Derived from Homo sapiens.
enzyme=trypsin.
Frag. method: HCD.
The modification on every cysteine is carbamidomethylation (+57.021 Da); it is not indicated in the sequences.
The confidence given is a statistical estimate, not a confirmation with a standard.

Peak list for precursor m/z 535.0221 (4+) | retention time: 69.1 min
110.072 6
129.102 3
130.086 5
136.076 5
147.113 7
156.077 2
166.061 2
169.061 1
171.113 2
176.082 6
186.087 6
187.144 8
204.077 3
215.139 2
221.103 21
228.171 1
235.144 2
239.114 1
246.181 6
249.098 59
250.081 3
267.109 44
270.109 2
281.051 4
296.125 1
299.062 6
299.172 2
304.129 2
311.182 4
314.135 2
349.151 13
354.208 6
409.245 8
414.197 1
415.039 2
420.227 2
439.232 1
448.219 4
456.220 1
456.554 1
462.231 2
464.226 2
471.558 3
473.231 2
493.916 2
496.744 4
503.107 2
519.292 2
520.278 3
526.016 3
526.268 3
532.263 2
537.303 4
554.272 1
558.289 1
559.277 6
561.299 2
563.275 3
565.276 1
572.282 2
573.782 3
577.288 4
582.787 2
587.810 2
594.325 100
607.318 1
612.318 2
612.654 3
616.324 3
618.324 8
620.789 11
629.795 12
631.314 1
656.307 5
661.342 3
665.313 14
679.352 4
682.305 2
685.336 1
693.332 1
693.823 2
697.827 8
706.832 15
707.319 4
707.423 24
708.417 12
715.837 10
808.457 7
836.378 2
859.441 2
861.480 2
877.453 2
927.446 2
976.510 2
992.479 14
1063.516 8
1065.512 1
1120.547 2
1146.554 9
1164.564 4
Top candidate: EHPGRPPSSPTDATIGQYVK
Estimated probability: 99%
Next best: none found
Precursor mass error: -0.3 ppm | Explained intensity: 66% | Cleavages seen: 12 of 19 | Source protein: KN motif and ankyrin repeat domain-containing protein 4 (KANK4, Q5T7N3) | Taxon: Homo sapiens | Observed mass: 2136.059 Da
Peaks accounted for:
ion	m/z
y1	147.113
y2	246.181
y3	409.245
y4	537.303
y5	594.325
y6^2	354.208
y7	808.457
b2	267.109
b5	577.288
b9^2	473.231
b11^2	572.282
b12^2	629.795
b13^2	665.313
b14^2	715.837
y1-H2O	129.102
y1-NH3	130.086
y2-H2O	228.171
y4-H2O	519.292
y4-NH3	520.278
y8-H2O	861.480
y9-H2O	976.510
y11-H2O^2	587.810
b2-H2O	249.098
b5-H2O	559.277
b9-H2O	927.446
b9-H2O^2	464.226
b11-H2O^2	563.275
b12-H2O^2	620.789
b13-H2O^2	656.307
b14-H2O^2	706.832
b14-NH3^2	707.319
a2	239.114
int IG	171.113
int GQ	186.087
int TI-CO	187.144
int TI	215.139
int PTD-H2O	296.125
int IGQ	299.172
int PGR	311.182
int PTD	314.135
int GQY	349.151
int GQYV	448.219
int IGQY	462.231
imm H	110.072
imm Y	136.076